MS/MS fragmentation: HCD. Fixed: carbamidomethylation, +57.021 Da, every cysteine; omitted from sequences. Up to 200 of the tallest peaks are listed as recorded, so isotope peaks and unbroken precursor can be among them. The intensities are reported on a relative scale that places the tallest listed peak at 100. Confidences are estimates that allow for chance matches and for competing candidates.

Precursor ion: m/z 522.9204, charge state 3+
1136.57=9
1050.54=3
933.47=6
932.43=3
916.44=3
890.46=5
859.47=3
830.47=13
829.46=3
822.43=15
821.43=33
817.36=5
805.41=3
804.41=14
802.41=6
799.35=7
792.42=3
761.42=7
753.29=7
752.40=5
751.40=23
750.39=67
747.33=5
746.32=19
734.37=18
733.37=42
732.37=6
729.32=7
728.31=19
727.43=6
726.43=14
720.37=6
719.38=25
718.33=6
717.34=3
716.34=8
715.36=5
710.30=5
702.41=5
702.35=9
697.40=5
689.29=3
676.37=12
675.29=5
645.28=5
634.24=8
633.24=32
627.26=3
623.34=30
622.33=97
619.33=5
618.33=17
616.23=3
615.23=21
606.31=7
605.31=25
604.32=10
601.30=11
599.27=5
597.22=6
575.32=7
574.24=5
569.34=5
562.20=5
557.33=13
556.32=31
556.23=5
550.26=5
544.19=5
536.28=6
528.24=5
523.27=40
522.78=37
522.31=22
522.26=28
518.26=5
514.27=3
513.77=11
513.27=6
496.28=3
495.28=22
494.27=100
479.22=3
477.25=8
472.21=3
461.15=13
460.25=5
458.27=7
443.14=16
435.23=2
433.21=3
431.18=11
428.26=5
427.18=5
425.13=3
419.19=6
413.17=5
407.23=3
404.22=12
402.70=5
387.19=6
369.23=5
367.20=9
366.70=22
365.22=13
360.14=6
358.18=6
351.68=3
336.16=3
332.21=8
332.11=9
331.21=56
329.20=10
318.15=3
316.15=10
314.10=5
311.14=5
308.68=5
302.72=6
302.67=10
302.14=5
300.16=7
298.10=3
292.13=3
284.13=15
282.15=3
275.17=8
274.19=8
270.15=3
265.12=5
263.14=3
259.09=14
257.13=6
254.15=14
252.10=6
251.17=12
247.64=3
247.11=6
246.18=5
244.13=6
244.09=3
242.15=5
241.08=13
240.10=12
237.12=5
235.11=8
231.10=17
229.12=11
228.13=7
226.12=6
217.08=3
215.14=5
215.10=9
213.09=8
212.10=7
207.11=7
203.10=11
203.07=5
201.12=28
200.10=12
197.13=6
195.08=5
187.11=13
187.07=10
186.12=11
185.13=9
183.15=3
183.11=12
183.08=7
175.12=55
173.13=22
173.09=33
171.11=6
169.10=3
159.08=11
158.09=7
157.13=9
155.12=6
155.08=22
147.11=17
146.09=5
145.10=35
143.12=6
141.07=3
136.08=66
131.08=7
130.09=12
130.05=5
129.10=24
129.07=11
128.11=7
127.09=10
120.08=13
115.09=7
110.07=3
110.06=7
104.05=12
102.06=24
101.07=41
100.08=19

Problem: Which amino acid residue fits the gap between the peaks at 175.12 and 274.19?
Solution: A residue mass of 99.07, that of valine (V), matches the observed gap of 99.07.

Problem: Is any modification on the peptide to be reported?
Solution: No modifications to list.

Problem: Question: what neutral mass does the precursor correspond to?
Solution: 1565.739 Da, i.e. (m/z − 1.00728) × 3.

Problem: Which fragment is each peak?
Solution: 175.12 = y1, 274.19 = y2, 331.21 = y3, 494.27 = y4, 247.64 = y4²⁺, 622.33 = y5, 750.39 = y6, 821.43 = y7, 1136.57 = y10, 173.09 = b2, 302.14 = b3, 431.18 = b4, 633.24 = b6, 746.32 = b7, 817.36 = b8, 158.09 = y1-NH3, 477.25 = y4-NH3, 605.31 = y5-NH3, 733.37 = y6-NH3, 804.41 = y7-NH3, 402.70 = y7-NH3²⁺, 155.08 = b2-H2O, 284.13 = b3-H2O, 413.17 = b4-H2O, 615.23 = b6-H2O, 728.31 = b7-H2O, 799.35 = b8-H2O, 145.10 = a2, 718.33 = a7, 157.13 = LA-CO internal, 185.13 = LA internal, 200.10 = AQ internal, 201.12 = DL-CO internal, 203.07 = SD internal, 203.10 = TE-CO internal, 213.09 = TE-H2O internal, 217.08 = ES internal, 229.12 = DL internal, 231.10 = TE internal, 241.08 = EE-H2O internal, 257.13 = QQ internal, 259.09 = EE internal, 292.13 = QY internal, 300.16 = DLA internal, 314.10 = ESD-H2O internal, 316.15 = SDL internal, 332.11 = ESD internal, 360.14 = TEE internal, 387.19 = SDLA internal, 461.15 = EESD internal, 101.07 = immonium Q, 102.06 = immonium E, 136.08 = immonium Y, 332.21 = y3 M+1, 495.28 = y4 M+1, 496.28 = y4 M+2, 606.31 = y5-NH3 M+1, 616.23 = b6-H2O M+1, 623.34 = y5 M+1, 634.24 = b6 M+1, 729.32 = b7-H2O M+1, 734.37 = y6-NH3 M+1, 747.33 = b7 M+1, 751.40 = y6 M+1, 752.40 = y6 M+2, 805.41 = y7-NH3 M+1, 822.43 = y7 M+1

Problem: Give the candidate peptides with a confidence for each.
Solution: ATEESDLAQQYGVR
Posterior probability: 99%
Runners-up: none in contention

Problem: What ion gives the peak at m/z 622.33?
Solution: Ion y5 is the peak at m/z 622.33: the last 5 residues (QYGVR), charge 1+.

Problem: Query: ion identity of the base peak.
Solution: m/z 494.27 is assigned as y4, that is, the last 4 residues (YGVR), charge 1+.

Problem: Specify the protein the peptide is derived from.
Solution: Protein disulfide-isomerase (P4HB, P07237), residues 84 to 97.

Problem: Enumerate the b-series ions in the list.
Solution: b2, b3, b4, b6, b7 and b8.